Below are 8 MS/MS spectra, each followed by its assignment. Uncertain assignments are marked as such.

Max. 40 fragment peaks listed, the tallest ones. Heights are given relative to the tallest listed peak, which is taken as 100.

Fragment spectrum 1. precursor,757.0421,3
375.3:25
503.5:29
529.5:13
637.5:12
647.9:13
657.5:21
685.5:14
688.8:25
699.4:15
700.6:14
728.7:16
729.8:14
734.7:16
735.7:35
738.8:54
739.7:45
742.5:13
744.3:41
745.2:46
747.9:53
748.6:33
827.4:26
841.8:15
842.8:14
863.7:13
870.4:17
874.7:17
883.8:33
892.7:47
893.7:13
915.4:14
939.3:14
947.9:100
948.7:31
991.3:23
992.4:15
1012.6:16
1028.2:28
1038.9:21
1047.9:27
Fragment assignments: 375.3 is y3; 503.5 is y4; 892.7 is y7; 863.7 is b7; 883.8 is b15^2; 947.9 is b16^2; 991.3 is b17^2; 1047.9 is b18^2; 874.7 is b15-18^2 or y7-18; 893.7 is y7 M+1
Hits: {"KVEEVDYIDDGLEM[Oxidation]LQSLR with an M+1 precursor": 0.70}
Measured neutral mass: 2268.104 Da (M+1 peak)

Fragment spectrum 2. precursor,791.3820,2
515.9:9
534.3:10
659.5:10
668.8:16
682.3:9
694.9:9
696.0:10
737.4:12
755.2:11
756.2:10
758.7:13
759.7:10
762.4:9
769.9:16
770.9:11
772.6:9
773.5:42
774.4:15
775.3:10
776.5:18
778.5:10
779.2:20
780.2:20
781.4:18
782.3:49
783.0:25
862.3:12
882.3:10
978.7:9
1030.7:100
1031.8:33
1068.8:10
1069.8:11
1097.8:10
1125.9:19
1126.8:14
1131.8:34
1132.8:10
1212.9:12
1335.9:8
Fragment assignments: 1030.7 is y9; 515.9 is y9^2; 1131.8 is y10; 1335.9 is y12; 668.8 is y12^2; 778.5 is b7; 534.3 is b5-18; 782.3 is prec-18^2; 1031.8 is y9 M+1; 1132.8 is y10 M+1
Hits: {"VFGFTPENEITN[Deamidated]GR": 0.20, "VFGFTPEN[Deamidated]EITNGR": 0.05}
Localization is not certain.
Measured neutral mass: 1580.749 Da

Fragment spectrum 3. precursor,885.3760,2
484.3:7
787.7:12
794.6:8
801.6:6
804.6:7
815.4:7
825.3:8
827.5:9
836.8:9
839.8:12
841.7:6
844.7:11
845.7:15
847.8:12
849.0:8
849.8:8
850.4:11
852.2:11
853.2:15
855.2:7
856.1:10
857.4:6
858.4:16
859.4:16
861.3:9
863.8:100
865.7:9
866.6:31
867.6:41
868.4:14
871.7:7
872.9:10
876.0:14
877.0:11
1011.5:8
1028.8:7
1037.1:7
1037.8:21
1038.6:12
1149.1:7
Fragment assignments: 484.3 is b5-18; 876.0 is prec-18^2
Hits: {"EGEEGMVDQAQATM[Oxidation]EK with an M+1 precursor": 0.30}
Measured neutral mass: 1768.737 Da (M+1 peak)

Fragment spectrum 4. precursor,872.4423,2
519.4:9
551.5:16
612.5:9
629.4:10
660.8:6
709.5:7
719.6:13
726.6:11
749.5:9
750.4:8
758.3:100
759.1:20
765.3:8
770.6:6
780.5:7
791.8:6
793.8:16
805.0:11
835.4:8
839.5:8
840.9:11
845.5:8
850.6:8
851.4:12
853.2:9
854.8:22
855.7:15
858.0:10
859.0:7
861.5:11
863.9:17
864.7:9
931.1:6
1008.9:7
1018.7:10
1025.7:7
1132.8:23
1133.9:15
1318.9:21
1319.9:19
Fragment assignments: 519.4 is y5; 719.6 is y7; 1018.7 is y10; 1132.8 is y11; 1318.9 is y12; 758.3 is y14^2; 793.8 is y15^2; 612.5 is b6; 726.6 is b7; 1025.7 is b10; 709.5 is b7-17; 863.9 is prec-18^2; 1133.9 is y11 M+1; 1319.9 is y12 M+1
Hits: {"TGAPVWNNNASLTVGSR": 0.99}
Modified residues: none | Formula: C74H118N24O25 | Explained intensity: 52% | Measured neutral mass: 1742.870 Da | Order not fixed by the main ion series: T1-G2, P4-V5, N8-A10, S11-L12, T13-R17

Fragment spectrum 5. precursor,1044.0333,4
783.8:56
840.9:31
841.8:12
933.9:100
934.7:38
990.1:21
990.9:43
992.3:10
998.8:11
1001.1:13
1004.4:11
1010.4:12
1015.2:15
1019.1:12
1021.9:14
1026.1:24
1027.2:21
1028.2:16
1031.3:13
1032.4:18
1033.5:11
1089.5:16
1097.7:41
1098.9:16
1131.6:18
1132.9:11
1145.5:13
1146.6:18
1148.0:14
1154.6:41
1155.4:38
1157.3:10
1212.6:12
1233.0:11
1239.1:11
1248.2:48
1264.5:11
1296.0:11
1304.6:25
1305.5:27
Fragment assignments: 840.9 is y15^2; 933.9 is y16^2; 1148.0 is y20^2; 1248.2 is y22^2; 1032.4 is b9; 1131.6 is b10; 783.8 is b14^2 or y14^2; 990.9 is b18^2 or y17^2; 1097.7 is y19^2 or b20^2; 1212.6 is y21^2 or b11-18; 1033.5 is b9 M+1
Hits: {"RPASNMDPYVVTSM[Oxidation]IAETTILWNPPTETENVVKPIN[Deamidated]K": 0.30, "RPASNMDPYVVTSM[Oxidation]IAETTILWNPPTETEN[Deamidated]VVKPINK": 0.30, "RPASNMDPYVVTSM[Oxidation]IAETTILWN[Deamidated]PPTETENVVKPINK": 0.10, "RPASNMDPYVVTSM[Oxidation]IAETTILWNPPTETENVVKPINK with an M+1 precursor": 0.05}
Measured neutral mass: 4172.104 Da

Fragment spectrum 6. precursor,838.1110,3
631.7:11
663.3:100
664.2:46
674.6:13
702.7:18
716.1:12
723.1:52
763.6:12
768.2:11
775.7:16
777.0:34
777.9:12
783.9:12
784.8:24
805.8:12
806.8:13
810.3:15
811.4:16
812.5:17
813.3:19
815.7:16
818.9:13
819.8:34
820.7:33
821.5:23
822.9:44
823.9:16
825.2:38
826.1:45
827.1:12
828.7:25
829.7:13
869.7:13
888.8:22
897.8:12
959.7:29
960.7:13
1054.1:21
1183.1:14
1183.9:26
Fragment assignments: 674.6 is y6; 775.7 is y7; 888.8 is y8; 959.7 is y9; 777.0 is b15^2; 768.2 is b15-18^2; 828.7 is y16^2 or a8; 960.7 is y9 M+1
Hits: {"VVTQEPTTSPVDGQIALTDLEAVK with an M+1 precursor": 0.90}
Modified residues: none | Formula: C109H183N27O40 | Explained intensity: 18% | Protein match: mitogen-activated protein kinase kinase (NQK-1, D8SYB3) | Measured neutral mass: 2511.311 Da (M+1 peak) | Order not fixed by the main ion series: V1-I15, D19-K24

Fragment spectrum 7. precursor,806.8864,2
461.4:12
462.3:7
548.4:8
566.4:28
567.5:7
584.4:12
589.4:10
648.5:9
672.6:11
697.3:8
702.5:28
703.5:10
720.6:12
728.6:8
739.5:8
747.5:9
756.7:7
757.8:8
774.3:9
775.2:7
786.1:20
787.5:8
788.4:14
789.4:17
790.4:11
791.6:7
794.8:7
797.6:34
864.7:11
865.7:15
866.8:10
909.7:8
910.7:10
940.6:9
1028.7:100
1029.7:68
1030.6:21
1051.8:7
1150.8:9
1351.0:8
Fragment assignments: 672.6 is y6; 787.5 is y7; 1028.7 is y10; 648.5 is y13^2; 584.4 is b7; 940.6 is b11; 1150.8 is b13; 1351.0 is b15; 566.4 is b7-18; 720.6 is b9-18 or y15^2; 797.6 is prec-18^2; 567.5 is b7-18 M+1; 1029.7 is y10 M+1
Hits: {"GDGSGPLPGSDPIEASR with an M+1 precursor": 0.90}
Modified residues: none | Formula: C66H106N20O27 | Explained intensity: 51% | Measured neutral mass: 1611.758 Da (M+1 peak) | Order not fixed by the main ion series: G1-S4, G5-L7, P8-S10, P12-I13, E14-A15, S16-R17

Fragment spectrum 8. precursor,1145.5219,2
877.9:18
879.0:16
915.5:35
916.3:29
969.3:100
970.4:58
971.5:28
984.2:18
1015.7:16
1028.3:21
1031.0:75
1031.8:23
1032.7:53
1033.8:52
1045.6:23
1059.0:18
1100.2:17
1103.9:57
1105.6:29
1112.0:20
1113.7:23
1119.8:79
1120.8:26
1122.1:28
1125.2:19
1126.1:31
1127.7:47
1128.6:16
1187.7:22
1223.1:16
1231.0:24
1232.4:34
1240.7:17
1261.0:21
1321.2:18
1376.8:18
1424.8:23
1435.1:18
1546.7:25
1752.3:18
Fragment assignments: 1032.7 is y8; 1119.8 is y9; 1435.1 is y12; 1015.7 is y8-17; 1240.7 is b11-18; 1120.8 is y9 M+1
Hits: {"VFM[Oxidation]ADFEDSLSPTW[Dioxidation]DNIVR": 0.35}
Measured neutral mass: 2289.029 Da

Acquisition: The sample comes from Selaginella moellendorffii. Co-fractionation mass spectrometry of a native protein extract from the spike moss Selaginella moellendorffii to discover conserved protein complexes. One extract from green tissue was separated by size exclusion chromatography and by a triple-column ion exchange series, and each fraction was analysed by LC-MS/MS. Native extract in Tris/NaCl/NP40 buffer; SEC or triple-column ion exchange (PolyWax, PolyWax, PolyCAT) HPLC fractionation; SP3 or ultrafiltration buffer exchange, reduction/alkylation, trypsin digest, C18 desalting; 75 min data-dependent LC-MS/MS on Orbitrap Fusion/Lumos. The digestion used trypsin. These spectra were measured on Orbitrap Fusion Lumos. Fragment m/z values are accurate only to about 0.5.